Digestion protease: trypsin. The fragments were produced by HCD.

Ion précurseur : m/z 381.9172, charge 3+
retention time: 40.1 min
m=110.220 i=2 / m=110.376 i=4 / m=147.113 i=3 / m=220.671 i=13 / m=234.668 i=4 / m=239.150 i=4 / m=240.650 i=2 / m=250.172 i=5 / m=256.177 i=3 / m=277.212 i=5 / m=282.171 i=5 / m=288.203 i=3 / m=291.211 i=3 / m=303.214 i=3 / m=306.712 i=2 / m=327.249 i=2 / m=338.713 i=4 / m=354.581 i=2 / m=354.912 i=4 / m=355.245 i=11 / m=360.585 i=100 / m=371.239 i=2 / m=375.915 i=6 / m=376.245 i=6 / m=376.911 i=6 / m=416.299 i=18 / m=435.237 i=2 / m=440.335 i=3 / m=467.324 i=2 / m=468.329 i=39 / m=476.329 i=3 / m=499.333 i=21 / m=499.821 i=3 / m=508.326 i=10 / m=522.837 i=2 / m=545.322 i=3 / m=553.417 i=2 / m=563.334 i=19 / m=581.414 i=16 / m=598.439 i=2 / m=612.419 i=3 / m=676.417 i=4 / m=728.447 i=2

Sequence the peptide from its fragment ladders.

Neutral mass 1142.730 Da (precursor m/z 381.9172, 3+).

The y series goes from the C-terminus, and its starting value is water plus a proton (19.018):
y1 147.113: +128.095 = K
y2 303.214: +156.101 = R
y3 416.299: +113.085 = L/I
y4 563.334: +147.035 = M(+15.99)
y5 676.417: +113.083 = L/I
From the final y ion to the full peptide (MH+): 467.32 = an open gap

b ions, from the N-terminus, starting at a proton (1.007):
b2 256.177: +255.170 = a gap consistent with R + V
b3 355.245: +99.068 = V
b4 468.329: +113.084 = L/I
b5 581.414: +113.085 = L/I
b6 728.447: +147.033 = M(+15.99)
Final b -> MH+ less water: 397.28 = an open gap

So far the sequence reads (255.170 Da)VLLM(+15.99)LRK, with masses in place of the unread parts. I and L are not distinguished.

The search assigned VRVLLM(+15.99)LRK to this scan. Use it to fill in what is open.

VR accounts for the 255.170 gap (calc. 255.170).
The peptide's calculated mass is 1142.732 Da.

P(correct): 99%
Fragment matches: 147.11 y1 | 234.67 b4++ | 239.15 b2-NH3 | 250.17 y4-CH4SO++ | 256.18 b2 | 282.17 y4++ | 291.21 b5++ | 303.21 y2 | 306.71 y5-CH4SO++ | 327.25 a3 | 338.71 y5++ | 355.25 b3 | 360.59 parent-CH4SO+++ | 375.92 parent-H2O+++ | 376.25 parent-NH3+++ | 416.30 y3 | 440.34 a4 | 468.33 b4 | 499.33 y4-CH4SO | 522.84 y8++ | 545.32 y4-H2O | 553.42 a5 | 563.33 y4 | 581.41 b5 | 612.42 y5-CH4SO | 676.42 y5 | 728.45 b6